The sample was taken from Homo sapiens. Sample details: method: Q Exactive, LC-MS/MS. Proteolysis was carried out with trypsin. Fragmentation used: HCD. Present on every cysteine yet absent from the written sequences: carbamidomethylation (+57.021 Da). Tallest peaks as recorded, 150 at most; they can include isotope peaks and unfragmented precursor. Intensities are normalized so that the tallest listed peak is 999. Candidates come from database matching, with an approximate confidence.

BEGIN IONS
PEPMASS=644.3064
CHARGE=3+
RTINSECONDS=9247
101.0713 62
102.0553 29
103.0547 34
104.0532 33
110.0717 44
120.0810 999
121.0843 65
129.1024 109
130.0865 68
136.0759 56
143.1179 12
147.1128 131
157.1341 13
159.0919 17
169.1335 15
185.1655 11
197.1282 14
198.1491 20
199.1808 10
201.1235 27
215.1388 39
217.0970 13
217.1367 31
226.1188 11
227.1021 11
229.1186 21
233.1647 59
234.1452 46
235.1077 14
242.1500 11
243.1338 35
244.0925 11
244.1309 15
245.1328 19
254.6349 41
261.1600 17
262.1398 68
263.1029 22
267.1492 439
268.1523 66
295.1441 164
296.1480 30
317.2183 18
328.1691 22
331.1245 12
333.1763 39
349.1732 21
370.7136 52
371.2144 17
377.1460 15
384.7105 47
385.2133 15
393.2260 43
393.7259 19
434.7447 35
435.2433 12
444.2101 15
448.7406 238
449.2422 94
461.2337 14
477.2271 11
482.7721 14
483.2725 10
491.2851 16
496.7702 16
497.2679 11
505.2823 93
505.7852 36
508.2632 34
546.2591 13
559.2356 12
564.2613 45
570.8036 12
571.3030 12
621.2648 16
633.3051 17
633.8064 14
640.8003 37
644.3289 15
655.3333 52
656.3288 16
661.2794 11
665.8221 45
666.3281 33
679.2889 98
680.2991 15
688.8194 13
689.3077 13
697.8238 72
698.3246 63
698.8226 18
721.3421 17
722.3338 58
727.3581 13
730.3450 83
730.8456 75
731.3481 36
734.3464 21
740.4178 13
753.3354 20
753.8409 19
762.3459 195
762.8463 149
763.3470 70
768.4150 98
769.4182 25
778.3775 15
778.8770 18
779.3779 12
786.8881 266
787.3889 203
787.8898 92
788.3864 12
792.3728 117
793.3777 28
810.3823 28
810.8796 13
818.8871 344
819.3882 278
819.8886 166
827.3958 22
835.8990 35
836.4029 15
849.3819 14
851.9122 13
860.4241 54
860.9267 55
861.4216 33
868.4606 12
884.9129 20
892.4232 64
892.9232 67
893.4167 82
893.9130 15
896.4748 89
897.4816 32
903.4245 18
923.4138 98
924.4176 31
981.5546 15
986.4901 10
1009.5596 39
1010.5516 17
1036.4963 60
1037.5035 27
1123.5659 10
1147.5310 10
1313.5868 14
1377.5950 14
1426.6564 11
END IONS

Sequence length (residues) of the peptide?
Peptide length = 15 residues.

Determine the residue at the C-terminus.
K, that is, lysine.

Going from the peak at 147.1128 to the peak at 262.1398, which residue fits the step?
The spacing comes out at 115.0270. That corresponds to aspartate (D), residue mass 115.0269.

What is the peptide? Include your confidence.
FFIEEM[Oxidation]IRDLCQADK (confident)

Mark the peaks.
147.1128 (y1), 262.1398 (y2), 333.1763 (y3), 461.2337 (y4), 621.2648 (y5), 734.3464 (y6), 849.3819 (y7), 633.3051 (y10^2), 697.8238 (y11^2), 762.3459 (y12^2), 818.8871 (y13^2), 546.2591 (y13^3), 892.4232 (y14^2), 295.1441 (b2), 129.1024 (y1-H2O), 130.0865 (y1-NH3), 244.1309 (y2-H2O), 444.2101 (y4-NH3), 665.8221 (y11-CH4SO^2), 688.8194 (y11-H2O^2), 689.3077 (y11-NH3^2), 730.3450 (y12-CH4SO^2), 753.3354 (y12-H2O^2), 786.8881 (y13-CH4SO^2), 810.3823 (y13-NH3^2), 860.4241 (y14-CH4SO^2), 267.1492 (a2), 201.1235 (internal DL-CO), 215.1388 (internal IE-CO), 229.1186 (internal DL), 233.1647 (internal FI-CO), 243.1338 (internal IE), 261.1600 (internal FI), 101.0713 (Q immonium), 102.0553 (E immonium), 104.0532 (M immonium), 120.0810 (F immonium), 121.0843 (F immonium M+1), 268.1523 (a2 M+1), 296.1480 (b2 M+1), 633.8064 (y10^2 M+1), 666.3281 (y11-CH4SO^2 M+1), 698.3246 (y11^2 M+1), 698.8226 (y11^2 M+2), 730.8456 (y12-CH4SO^2 M+1), 731.3481 (y12-CH4SO^2 M+2), 753.8409 (y12-H2O^2 M+1), 762.8463 (y12^2 M+1), 763.3470 (y12^2 M+2), 787.3889 (y13-CH4SO^2 M+1), 787.8898 (y13-CH4SO^2 M+2), 788.3864 (y13-CH4SO^2 M+3), 810.8796 (y13-NH3^2 M+1), 819.3882 (y13^2 M+1), 819.8886 (y13^2 M+2), 860.9267 (y14-CH4SO^2 M+1), 861.4216 (y14-CH4SO^2 M+2), 892.9232 (y14^2 M+1), 893.4167 (y14^2 M+2), 893.9130 (y14^2 M+3)